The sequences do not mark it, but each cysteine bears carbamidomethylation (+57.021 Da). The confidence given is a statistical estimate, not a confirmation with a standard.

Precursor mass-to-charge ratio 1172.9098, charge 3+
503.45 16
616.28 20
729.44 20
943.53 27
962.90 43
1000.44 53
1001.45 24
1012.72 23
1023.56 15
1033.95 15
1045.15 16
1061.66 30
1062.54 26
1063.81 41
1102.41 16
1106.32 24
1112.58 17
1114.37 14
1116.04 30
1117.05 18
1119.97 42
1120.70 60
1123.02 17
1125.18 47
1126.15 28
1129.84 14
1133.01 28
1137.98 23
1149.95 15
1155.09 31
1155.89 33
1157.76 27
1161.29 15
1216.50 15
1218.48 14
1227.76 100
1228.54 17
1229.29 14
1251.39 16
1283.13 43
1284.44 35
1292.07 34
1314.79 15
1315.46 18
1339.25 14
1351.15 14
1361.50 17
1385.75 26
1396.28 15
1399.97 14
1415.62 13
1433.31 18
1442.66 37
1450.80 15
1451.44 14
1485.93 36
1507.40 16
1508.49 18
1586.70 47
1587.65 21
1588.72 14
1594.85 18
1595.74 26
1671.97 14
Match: EAEGCDCLQGFQVVHSIGGGTGSGLGTLILSQLR (90%)
Modifications: only the fixed ones
Monoisotopic mass: 3515.7137 Da
Mass error: -1.7 ppm
Share of listed intensity explained: 37%
Bonds covered: 14 of 33
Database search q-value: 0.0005
Neutral mass: 3515.708 Da
Order taken from the database: E1-A2, E3-C5, D6-L8, G10-Q12, H15-I17, G22-L25, T27-L28, L30-L33
Explained peaks: 1227.76 [y25^2+]; 1000.44 [y9]; 1586.70 [y17]; 962.90 [y20^2+]; 1485.93 [y29^2+]; 1292.07 [y26^2+]; 1061.66 [y22^2+]; 943.53 [y8]; 1385.75 [b28-H2O^2+]; 1001.45 [y9 13C]; 1106.32 [y32^3+]; 1587.65 [y17 13C]; 729.44 [y6]; 616.28 [y5]; 1102.41 [b21^2+ or b10-H2O]; 1314.79 [y13]; 1671.97 [b33^2+]; 1451.44 [b29^2+]; 1339.25 [y27-H2O^2+]; 1415.62 [y14]

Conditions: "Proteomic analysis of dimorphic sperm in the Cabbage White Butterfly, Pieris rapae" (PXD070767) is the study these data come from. This one is from Pieris rapae rapae. The study characterizes the sperm proteome of the Cabbage White butterfly, comparing fertilizing eupyrene sperm with anucleate apyrene sperm. Sperm morphs were separated by panning from wild-caught adult males, pooled three males per biological replicate (six per morph), and analyzed label-free with technical replicates. Sample details: health: wild-caught adult male. Digestion of the proteins employed trypsin. MS2 spectra: CID, acquired on Orbitrap Fusion Lumos. Fragment m/z values are accurate only to about 0.5.